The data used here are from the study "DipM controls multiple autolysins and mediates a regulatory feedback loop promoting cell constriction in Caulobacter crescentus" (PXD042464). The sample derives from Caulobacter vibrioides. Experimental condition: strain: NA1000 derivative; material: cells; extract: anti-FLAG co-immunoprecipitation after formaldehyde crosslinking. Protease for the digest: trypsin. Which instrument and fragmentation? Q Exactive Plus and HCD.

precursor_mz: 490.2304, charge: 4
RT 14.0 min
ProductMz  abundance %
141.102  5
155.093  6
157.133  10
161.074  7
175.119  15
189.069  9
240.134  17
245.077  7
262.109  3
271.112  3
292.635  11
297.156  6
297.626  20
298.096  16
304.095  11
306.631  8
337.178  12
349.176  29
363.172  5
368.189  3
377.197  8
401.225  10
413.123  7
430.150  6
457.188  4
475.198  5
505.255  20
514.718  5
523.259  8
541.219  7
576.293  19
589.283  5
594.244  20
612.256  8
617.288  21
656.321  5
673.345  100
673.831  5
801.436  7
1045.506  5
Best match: HC[Carbamidomethyl]DKAIGMDEKPAQAMR (confidence 99%)
Precursor error: -2.2 ppm
Share of listed intensity explained: 86%
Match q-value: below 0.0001
Protein match: Phosphate acyltransferase (plsX, Q9A8I5)
Residues the ladder does not order: H1-C2, G7-M8, A15-M16
Identified fragments: 161.074: internal GM-CO, 175.119: y1, 189.069: internal GM, 245.077: internal DE, 262.109: b4-H2O^2+, 271.112: b4^2+, 297.156: internal PAQ, 297.626: b5-H2O^2+, 298.096: b2, 304.095: internal GMD, 306.631: b5^2+, 337.178: y6^2+, 349.176: y9^3+, 363.172: b6^2+, 377.197: y3, 401.225: y7^2+, 413.123: b3, 475.198: internal C[Carbamidomethyl]DKA, 505.255: y4, 514.718: b9^2+, 523.259: y9^2+, 541.219: b4, 576.293: y5, 594.244: b5-H2O, 612.256: b5, 617.288: y11^2+, 656.321: y6-NH3, 673.345: y6, 673.831: y12^2+, 801.436: y7, 1045.506: y9